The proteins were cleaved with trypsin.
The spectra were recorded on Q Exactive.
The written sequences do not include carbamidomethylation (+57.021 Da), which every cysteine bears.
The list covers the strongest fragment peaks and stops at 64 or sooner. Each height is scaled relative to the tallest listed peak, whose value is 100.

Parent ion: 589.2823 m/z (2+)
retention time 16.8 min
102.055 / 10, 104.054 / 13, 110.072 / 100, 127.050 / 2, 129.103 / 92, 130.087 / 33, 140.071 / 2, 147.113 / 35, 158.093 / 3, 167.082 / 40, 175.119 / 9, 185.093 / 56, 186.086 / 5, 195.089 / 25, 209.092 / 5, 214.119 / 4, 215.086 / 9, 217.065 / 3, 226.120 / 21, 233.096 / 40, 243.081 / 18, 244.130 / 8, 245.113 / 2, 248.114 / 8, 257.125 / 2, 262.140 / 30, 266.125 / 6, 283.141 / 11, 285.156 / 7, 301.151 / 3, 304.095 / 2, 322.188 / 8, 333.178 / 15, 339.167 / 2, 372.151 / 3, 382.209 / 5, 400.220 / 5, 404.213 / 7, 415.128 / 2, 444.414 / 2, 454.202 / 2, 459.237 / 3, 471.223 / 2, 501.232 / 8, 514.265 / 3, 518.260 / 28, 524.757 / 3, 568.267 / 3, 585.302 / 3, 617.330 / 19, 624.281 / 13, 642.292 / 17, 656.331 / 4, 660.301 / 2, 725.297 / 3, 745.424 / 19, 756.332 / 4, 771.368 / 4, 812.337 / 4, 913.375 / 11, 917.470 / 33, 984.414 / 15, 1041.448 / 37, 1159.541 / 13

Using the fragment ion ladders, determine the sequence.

At charge 2+, a precursor m/z of 589.2823 gives a neutral mass of 1176.550 Da.

The y series goes from the C-terminus, and its starting value is water plus a proton (19.018):
y1 147.113: +128.095 = K
y2 262.140: +115.027 = D
y3 333.178: +71.038 = A
y4 404.213: +71.035 = A
y5 518.260: +114.047 = N
y6 617.330: +99.070 = V
y7 745.424: +128.094 = K
y9 917.470: +172.046 = perhaps D + G (order unknown)
From the last y ion to the intact peptide (MH+): 260.09 = perhaps E + M (order unknown)

These steps get as far as {260.09}{172.046}KVNAADK, leaving the gaps open.

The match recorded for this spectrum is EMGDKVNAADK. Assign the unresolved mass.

Gap 260.09 -> EM (260.083)
Gap 172.046 -> GD (172.048)
Peptide mass: 1176.544 Da (calculated).

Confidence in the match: secure, 99%
Annotation: 147.113 y1, 262.140 y2, 333.178 y3, 404.213 y4, 518.260 y5, 617.330 y6, 745.424 y7, 917.470 y9, 459.237 y9++, 524.757 y10++, 660.301 b6, 129.103 y1-H2O, 130.087 y1-NH3, 244.130 y2-H2O, 245.113 y2-NH3, 501.232 y5-NH3, 243.081 b2-H2O, 415.128 b4-H2O, 642.292 b6-H2O, 756.332 b7-H2O, 102.055 a1, 233.096 a2, 257.125 NAA internal, 285.156 VNA internal, 301.151 GDK internal, 304.095 MGD internal, 372.151 NAAD internal, 400.220 GDKV internal, 104.054 imm(M)
Probably co-isolated: HGATSCNEFR [z=2] - 175.119 y1, 195.089 b2, 266.125 b3, 322.188 y2, 454.202 b5, 812.337 y6, 1041.448 y9